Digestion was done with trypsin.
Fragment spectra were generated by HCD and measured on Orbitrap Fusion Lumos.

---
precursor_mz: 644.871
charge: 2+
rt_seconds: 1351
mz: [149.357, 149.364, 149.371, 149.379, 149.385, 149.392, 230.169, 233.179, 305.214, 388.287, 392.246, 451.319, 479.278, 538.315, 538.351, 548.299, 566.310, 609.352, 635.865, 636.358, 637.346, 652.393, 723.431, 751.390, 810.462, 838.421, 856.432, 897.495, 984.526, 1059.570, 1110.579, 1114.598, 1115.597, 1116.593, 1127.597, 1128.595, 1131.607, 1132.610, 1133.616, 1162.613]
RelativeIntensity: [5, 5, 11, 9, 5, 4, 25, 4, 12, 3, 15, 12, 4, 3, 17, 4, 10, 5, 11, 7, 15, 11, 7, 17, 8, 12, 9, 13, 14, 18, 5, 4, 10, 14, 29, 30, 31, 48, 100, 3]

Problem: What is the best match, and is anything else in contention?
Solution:
- (+304.21)-SSSANSK(+304.21) (99%)

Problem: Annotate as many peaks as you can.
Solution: whole tag 305.214, b(1)+ 392.246, y(1)+ 451.319, b(2)+ 479.278, a(3)+ 538.315, y(2)+ 538.351, b(3)-H2O+ 548.299, b(3)+ 566.310, a(4)+ 609.352, parent-H2O++ 635.865, parent-NH3++ 636.358, b(4)+ 637.346, y(3)+ 652.393, y(4)+ 723.431, b(5)+ 751.390, y(5)+ 810.462, b(6)+ 838.421, y(6)+ 897.495